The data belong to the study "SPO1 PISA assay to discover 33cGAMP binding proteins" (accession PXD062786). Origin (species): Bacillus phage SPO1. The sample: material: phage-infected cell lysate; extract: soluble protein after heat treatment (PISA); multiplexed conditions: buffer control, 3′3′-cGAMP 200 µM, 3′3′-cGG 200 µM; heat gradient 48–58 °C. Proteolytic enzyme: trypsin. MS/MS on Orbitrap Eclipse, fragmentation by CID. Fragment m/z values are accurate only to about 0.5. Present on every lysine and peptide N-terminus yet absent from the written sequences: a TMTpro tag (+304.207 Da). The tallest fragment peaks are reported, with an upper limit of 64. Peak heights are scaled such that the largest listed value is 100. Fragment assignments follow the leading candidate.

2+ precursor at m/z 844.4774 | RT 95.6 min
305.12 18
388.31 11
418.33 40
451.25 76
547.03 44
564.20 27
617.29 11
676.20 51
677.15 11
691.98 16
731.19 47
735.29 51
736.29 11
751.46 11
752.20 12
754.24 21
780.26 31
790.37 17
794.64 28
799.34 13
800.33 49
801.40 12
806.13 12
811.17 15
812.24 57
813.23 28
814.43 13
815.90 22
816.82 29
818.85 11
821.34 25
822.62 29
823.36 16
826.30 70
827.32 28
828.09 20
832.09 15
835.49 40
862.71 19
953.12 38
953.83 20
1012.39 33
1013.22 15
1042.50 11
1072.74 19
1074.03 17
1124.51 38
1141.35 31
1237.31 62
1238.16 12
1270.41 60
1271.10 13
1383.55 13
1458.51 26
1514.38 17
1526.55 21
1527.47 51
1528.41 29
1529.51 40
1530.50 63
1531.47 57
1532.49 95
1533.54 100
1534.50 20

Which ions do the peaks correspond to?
{"y1 +K": 451.25, "y2 +L": 564.20, "y4 +GN": 735.29, "y6 +YN": 1012.39, "y7 +E": 1141.35, "y8 +E": 1270.41, "b1 +L": 418.33, "b2 +E": 547.03, "b3 +E": 676.20, "b5 +YN": 953.12, "b7 +GN": 1124.51, "b8 +L": 1237.31, "b4-H2O": 821.34, "precursor-H2O^2": 835.49, "b3+i": 677.15, "y4+i": 736.29, "y6+i": 1013.22, "b8+i": 1238.16}

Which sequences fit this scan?
  LEEYNGNLK 98%

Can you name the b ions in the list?
b1, b2, b3, b5, b7 and b8.

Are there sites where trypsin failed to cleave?
Zero.